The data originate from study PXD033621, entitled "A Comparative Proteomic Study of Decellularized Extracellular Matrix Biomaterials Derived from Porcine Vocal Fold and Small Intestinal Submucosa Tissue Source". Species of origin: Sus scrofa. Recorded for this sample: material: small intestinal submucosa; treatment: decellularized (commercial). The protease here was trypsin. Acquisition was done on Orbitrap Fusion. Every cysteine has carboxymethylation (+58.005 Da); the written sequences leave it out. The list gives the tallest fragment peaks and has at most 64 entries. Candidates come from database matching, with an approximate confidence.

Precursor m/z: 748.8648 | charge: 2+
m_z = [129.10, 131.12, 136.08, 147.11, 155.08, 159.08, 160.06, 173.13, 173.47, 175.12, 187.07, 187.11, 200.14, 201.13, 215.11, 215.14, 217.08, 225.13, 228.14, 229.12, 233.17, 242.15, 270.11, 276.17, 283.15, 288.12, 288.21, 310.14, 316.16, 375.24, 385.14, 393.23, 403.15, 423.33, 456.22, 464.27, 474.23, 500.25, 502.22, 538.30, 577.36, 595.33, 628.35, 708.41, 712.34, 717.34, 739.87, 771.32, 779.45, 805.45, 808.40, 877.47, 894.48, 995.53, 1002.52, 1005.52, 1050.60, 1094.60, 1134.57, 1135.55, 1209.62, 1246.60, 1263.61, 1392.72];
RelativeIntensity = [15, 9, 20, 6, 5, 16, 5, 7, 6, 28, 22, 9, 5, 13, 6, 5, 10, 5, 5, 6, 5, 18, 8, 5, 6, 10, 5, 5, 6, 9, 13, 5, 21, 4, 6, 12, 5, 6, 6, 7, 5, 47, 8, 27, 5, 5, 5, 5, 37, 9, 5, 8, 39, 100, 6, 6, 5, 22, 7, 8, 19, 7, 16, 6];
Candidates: {"DATDVTDALGYVTR": "99%"}
Modified residues: none
Theoretical neutral mass: 1495.7155 Da
Precursor error: -0.3 ppm
Bonds covered: 12 of 13
Neutral mass: 1495.715 Da
Peptide ends: one end was not made by the enzyme
Assignments:
175.12: y(1) +R
276.17: y(2) +T
375.24: y(3) +V
538.30: y(4) +Y
595.33: y(5) +G
708.41: y(6) +L
779.45: y(7) +A
894.48: y(8) +D
995.53: y(9) +T
1094.60: y(10) +V
1209.62: y(11) +D
187.07: b(2) +DA
288.12: b(3) +T
403.15: b(4) +D
502.22: b(5) +V
270.11: b(3)-H2O
385.14: b(4)-H2O
159.08: a(2)
739.87: precursor-H2O^2
173.13: internal VT-CO
187.11: internal DV-CO
201.13: internal VT
215.11: internal DV
217.08: internal TD
242.15: internal ALG
316.16: internal TDV
136.08: imm Y